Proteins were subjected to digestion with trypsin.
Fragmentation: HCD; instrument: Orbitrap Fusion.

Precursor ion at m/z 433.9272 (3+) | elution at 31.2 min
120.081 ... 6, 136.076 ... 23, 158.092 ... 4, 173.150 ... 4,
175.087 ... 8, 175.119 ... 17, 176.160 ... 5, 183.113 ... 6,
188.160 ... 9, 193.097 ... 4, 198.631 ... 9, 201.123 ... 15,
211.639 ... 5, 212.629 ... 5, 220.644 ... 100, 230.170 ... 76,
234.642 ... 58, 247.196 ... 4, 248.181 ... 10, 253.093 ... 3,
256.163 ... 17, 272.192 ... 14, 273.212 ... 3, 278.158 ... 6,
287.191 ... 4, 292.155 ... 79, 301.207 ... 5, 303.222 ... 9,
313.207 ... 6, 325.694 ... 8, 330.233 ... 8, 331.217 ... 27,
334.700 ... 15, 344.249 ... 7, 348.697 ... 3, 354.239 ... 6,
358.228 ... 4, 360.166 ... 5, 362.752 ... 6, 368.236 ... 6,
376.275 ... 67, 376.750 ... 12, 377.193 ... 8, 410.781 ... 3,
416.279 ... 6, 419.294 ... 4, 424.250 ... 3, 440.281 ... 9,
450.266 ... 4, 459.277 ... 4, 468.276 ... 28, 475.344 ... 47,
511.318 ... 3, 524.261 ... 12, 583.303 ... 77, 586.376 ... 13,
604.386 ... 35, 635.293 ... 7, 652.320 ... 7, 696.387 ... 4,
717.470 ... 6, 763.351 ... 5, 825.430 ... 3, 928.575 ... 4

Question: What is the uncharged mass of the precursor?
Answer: Take the m/z, subtract 1.00728, multiply what remains by 3, and you get 1298.760 Da.

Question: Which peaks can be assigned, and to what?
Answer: 292.16 b3(2+); 583.30 b3; 230.17 cleaved tag; 376.28 y1; 234.64 b2(2+); 475.34 y2; 604.39 y3; 468.28 b2; 331.22 b1; 586.38 y3-18; 303.22 a1; 440.28 a2; 717.47 y4; 450.27 b2-18; 696.39 b4; 348.70 b4(2+); 825.43 b5; 253.09 internal HD

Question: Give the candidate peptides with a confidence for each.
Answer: (tmt)-THDIEVK(tmt) (0.99)

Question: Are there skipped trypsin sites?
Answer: The peptide contains none.

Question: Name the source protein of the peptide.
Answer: Geranylgeranyl pyrophosphate synthase (qm, O61539), residues 250 to 256.